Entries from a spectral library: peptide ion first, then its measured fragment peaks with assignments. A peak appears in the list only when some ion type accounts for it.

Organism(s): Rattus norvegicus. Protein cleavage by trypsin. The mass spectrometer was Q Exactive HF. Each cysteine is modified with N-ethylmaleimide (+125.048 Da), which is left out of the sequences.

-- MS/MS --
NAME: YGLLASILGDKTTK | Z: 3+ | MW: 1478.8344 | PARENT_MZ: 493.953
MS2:
#1 129.102; 18 y1-H2O+
#2 130.087; 8 y1-NH3+
#3 136.076; 100 imm. Y
#4 143.118; 9 GL-CO internal
#5 147.113; 9 y1+
#6 157.134; 6 LA-CO internal
#7 171.113; 8 GL internal
#8 173.129; 8 SI-CO internal
#9 185.128; 6 LA internal
#10 193.097; 6 a2+
#11 199.181; 12 LL-CO internal
#12 201.123; 5 SI internal
#13 221.092; 17 b2+
#14 227.175; 8 LL internal
#15 254.149; 13 LAS-H2O internal
#16 272.160; 9 LAS internal
#17 284.197; 12 GLL internal
#18 334.177; 6 b3+
#19 349.208; 7 y3+
#20 381.721; 5 y7++
#21 477.302; 10 y4+
#22 481.779; 5 y9++
#23 517.294; 7 y10++
#24 649.353; 30 y6+
#25 762.436; 29 y7+
#26 875.514; 7 y8+
#27 962.558; 12 y9+
#28 1033.582; 11 y10+
Assignment confidence: firm